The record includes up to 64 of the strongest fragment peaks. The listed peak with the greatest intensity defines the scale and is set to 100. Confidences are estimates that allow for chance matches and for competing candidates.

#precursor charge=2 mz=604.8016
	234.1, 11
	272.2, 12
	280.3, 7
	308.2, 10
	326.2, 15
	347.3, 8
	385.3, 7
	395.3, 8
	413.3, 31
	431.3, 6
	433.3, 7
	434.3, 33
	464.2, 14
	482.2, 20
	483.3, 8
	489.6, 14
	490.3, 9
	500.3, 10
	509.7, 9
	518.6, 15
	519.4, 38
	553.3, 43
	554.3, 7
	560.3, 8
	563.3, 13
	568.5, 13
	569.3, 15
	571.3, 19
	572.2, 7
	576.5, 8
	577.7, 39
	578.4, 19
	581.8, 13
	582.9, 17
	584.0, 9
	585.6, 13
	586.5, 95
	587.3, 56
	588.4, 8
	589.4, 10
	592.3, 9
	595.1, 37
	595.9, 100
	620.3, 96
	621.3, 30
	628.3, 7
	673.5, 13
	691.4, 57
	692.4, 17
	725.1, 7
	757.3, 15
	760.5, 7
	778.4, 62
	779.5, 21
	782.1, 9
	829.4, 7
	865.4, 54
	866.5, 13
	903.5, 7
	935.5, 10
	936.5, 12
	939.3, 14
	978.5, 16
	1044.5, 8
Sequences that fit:
- ETLSSAGESLSK (99%)
Modifications: none
Precursor error: -3.8 ppm
Cleavages seen: 9 of 11
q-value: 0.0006
Peaks accounted for: prec-H2O^2+ = 595.9; y6 = 620.3; y8 = 778.4; y7 = 691.4; y9 = 865.4; y4 = 434.3; b4-H2O = 413.3; y6 iso1 = 621.3; y8 iso1 = 779.5; b6-H2O = 571.3; y7 iso1 = 692.4; y10 = 978.5; b8-H2O = 757.3; b3-H2O = 326.2; y9 iso1 = 866.5; y5 = 563.3; y2 = 234.1; b6 = 589.4; b5-H2O = 500.3; y3 = 347.3; b11-H2O = 1044.5; b7-H2O = 628.3; y8-H2O = 760.5; y9^2+ = 433.3; b6-H2O iso1 = 572.2; b4 = 431.3

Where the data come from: The origin of the sample is Magallana gigas. The sample: material: gill mitochondria; extract: phosphoprotein-enriched mitochondrial proteins. Proteins were digested with trypsin. The fragment scans are low resolution (about ±0.5 m/z).